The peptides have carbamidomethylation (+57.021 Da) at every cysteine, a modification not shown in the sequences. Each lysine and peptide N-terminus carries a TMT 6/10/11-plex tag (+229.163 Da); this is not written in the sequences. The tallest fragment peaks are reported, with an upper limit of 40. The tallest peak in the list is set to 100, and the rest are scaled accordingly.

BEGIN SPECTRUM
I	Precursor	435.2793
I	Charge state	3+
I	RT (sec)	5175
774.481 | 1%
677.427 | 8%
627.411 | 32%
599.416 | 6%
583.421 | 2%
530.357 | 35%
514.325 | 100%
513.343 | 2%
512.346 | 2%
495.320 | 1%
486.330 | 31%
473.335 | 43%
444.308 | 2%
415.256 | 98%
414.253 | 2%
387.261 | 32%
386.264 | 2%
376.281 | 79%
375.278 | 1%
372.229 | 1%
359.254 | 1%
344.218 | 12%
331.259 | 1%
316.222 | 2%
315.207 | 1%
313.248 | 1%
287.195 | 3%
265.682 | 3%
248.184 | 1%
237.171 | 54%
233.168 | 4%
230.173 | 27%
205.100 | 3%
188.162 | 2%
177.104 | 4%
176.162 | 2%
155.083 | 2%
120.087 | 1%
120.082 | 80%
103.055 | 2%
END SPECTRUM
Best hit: GGAVLFGPK (0.99)
Mods: only the fixed ones
Formula: C56[13C]8H104N12[15N]2O14
Theoretical neutral mass: 1302.8066 Da
Precursor mass error: +7.3 ppm
Intensity explained: 96%
Bonds covered: 8 of 8
Protein match: Large ribosomal subunit protein uL4 (rplD, B8G1W7)
Measured neutral mass: 1302.816 Da
Peak labels:
F immonium	120.082
int. GP	155.083
int. FG-CO	177.104
int. FG	205.100
tag ion	230.173
y(2)²⁺	237.171
y(3)²⁺	265.682
b(1)	287.195
a(2)	316.222
b(2)	344.218
y(1)-NH3	359.254
y(1)	376.281
a(3)	387.261
b(3)	415.256
y(2)	473.335
a(4)	486.330
y(3)-H2O	512.346
b(4)	514.325
y(3)	530.357
a(5)	599.416
b(5)	627.411
y(4)	677.427
b(6)	774.481

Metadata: This one is from Desulfitobacterium hafniense DCB-2. Experimental condition: strain: DCB-2; material: cells; extract: OFF-Gel peptide fraction; fraction: 12. The digest was prepared with trypsin. Which instrument and fragmentation? Orbitrap Fusion Lumos and HCD.